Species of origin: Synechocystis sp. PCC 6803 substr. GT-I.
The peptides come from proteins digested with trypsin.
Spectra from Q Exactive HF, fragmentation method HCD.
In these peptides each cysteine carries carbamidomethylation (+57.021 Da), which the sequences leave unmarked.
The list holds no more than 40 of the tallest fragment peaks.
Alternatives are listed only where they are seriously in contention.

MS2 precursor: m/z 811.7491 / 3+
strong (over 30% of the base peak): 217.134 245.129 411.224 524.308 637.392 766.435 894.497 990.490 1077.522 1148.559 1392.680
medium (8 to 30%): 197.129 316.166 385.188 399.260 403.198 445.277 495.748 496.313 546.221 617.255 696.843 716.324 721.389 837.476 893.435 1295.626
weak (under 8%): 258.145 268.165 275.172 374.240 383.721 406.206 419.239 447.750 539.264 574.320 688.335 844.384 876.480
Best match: [Delta:H(2)C(2)]-LGVDIIEAGFPFASPGDFEAVQK - very likely, 90%
Precursor mass error: -0.4 ppm; Bonds covered: 18 of 22; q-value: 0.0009; Residues whose order the peaks leave open: L1-G2, V3-D4, G16-D17, Q22-K23
Assignments: 275.172 is y2, 374.240 is y3, 445.277 is y4, 574.320 is y5, 721.389 is y6, 893.435 is y8, 990.490 is y9, 495.748 is y9++, 1077.522 is y10, 539.264 is y10++, 1148.559 is y11, 1295.626 is y12, 1392.680 is y13, 696.843 is y13++, 197.129 is b2, 411.224 is b4, 524.308 is b5, 637.392 is b6, 766.435 is b7, 837.476 is b8, 894.497 is b9, 258.145 is y2-NH3, 688.335 is y13-NH3++, 876.480 is b9-H2O, 496.313 is a5, 217.134 is int FP-CO, 245.129 is int FP, 316.166 is int PFA, 403.198 is int PFAS, 546.221 is int PGDFE, 617.255 is int PGDFEA